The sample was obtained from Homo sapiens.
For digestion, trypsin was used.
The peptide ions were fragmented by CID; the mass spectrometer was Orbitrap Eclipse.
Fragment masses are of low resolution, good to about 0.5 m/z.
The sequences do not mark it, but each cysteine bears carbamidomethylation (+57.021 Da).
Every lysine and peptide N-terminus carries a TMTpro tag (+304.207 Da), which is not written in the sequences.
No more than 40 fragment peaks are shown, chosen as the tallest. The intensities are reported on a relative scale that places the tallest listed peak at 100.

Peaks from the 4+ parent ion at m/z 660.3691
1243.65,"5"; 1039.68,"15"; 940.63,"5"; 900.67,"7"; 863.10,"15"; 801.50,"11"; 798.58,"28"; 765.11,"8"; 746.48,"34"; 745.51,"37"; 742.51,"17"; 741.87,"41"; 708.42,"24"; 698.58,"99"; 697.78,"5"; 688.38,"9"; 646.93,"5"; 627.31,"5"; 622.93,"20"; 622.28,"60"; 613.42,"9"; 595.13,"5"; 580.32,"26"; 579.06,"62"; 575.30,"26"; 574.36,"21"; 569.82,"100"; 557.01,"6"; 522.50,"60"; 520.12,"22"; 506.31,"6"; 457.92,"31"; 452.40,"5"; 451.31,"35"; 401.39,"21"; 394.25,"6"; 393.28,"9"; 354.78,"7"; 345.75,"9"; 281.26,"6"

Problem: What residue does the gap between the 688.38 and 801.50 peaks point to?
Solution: The step is 113.12; leucine or isoleucine (L/I) has residue mass 113.08 and matches it.

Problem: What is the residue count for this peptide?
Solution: Residue count: 19.

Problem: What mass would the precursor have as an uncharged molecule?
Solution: Neutral mass: 2637.447 Da; formula: (m/z − 1.00728) × 4.

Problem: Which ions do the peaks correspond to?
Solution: 354.78 (y3^2), 401.39 (b5^2), 451.31 (y1), 452.40 (y1 isotope), 457.92 (b6^2), 522.50 (b7^2), 557.01 (y7^2), 579.06 (b8^2), 580.32 (y2), 613.42 (b9-18^2), 622.28 (b9^2), 688.38 (b4), 698.58 (y10^2), 708.42 (y3), 741.87 (y11^2), 798.58 (y12^2), 801.50 (b5), 863.10 (y13^2), 900.67 (b15-18^2), 1243.65 (b9)

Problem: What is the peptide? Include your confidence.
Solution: TGPQLLELSPGEGFSIQEK
Reliability: 99%